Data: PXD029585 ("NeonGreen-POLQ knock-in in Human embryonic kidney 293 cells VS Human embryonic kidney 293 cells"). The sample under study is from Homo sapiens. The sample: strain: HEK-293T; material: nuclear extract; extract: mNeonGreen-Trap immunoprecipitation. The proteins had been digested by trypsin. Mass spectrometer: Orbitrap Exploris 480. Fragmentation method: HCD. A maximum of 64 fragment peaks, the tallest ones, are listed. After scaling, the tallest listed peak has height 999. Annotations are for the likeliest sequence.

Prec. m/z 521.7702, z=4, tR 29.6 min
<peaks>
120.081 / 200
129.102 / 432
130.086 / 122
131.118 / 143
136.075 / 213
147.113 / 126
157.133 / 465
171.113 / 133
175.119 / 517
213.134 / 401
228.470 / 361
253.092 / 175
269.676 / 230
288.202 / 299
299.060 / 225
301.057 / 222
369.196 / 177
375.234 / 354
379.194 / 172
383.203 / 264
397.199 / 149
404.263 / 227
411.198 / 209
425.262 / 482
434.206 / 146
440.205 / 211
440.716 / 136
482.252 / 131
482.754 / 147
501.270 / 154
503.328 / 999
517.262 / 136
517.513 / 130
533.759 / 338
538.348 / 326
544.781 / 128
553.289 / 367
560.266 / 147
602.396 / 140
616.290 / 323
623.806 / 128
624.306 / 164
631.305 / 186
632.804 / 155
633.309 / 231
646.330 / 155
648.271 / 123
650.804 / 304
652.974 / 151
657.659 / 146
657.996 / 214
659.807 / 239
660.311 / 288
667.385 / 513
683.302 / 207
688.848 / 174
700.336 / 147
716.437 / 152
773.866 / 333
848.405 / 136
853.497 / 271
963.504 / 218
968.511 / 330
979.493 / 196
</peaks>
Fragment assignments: 175.119 y1 | 213.134 y3(2+) | 253.092 internal-HD | 269.676 y4(2+) | 288.202 y2 | 369.196 y9(3+) | 397.199 b6(2+) | 411.198 b10(3+) | 425.262 y3 | 440.205 b11(3+) | 440.716 b7(2+) | 517.262 precursor-H2O(4+) | 517.513 precursor-NH3(4+) | 538.348 y4 | 544.781 y9-NH3(2+) | 553.289 y9(2+) | 616.290 b10(2+) | 646.330 y11(2+) | 650.804 b11-H2O(2+) | 657.659 y16(3+) | 657.996 y16(3+) 13C | 659.807 b11(2+) | 660.311 b11(2+) 13C | 667.385 y5 | 700.336 b12-H2O(2+) | 773.866 b13(2+) | 853.497 y7 | 968.511 y8 | 979.493 b8
Potential peptides:
- LQEREHSVHDSVELHLR, secure, 99%
Elemental formula: C88H142N30O29
Precursor mass error: -2.0 ppm
Intensity explained: 49%
Bond coverage: 12 of 16
Organism: Homo sapiens
Precursor neutral mass: 2083.052 Da